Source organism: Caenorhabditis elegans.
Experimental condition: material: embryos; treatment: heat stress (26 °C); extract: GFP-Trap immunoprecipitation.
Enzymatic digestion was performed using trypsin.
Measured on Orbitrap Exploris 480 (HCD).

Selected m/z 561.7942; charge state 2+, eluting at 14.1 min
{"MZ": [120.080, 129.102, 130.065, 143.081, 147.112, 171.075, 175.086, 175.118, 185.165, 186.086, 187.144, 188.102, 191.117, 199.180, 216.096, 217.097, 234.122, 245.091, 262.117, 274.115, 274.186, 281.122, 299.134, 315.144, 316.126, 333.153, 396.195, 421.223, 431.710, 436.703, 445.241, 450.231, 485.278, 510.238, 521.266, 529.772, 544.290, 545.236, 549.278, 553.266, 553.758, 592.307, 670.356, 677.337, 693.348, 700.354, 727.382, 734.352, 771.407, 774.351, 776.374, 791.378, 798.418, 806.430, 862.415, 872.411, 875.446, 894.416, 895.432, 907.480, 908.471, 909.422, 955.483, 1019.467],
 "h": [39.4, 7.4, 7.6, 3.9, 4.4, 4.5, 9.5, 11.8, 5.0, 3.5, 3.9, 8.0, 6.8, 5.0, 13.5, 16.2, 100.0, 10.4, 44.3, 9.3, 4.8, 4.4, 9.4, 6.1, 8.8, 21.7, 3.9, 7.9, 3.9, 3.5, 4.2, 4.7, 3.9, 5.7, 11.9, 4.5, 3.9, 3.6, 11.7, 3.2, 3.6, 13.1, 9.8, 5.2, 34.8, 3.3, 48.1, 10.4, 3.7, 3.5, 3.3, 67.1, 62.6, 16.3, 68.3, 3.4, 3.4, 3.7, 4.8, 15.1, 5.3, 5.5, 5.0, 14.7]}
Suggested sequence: NTTLTAASTSR (0.90)
PTMs: none; Calculated monoisotopic mass: 1121.5677 Da; Error: +5.5 ppm; Explained intensity: 17%; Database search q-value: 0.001; Taxon: Caenorhabditis elegans; Observed mass: 1121.574 Da
Labelled peaks: 175.12 y1, 188.10 a2, 216.10 b2, 299.13 b3-H2O, 445.24 y9-H2O^2, 450.23 y4, 521.27 y5, 592.31 y6, 693.35 y7, 806.43 y8, 907.48 y9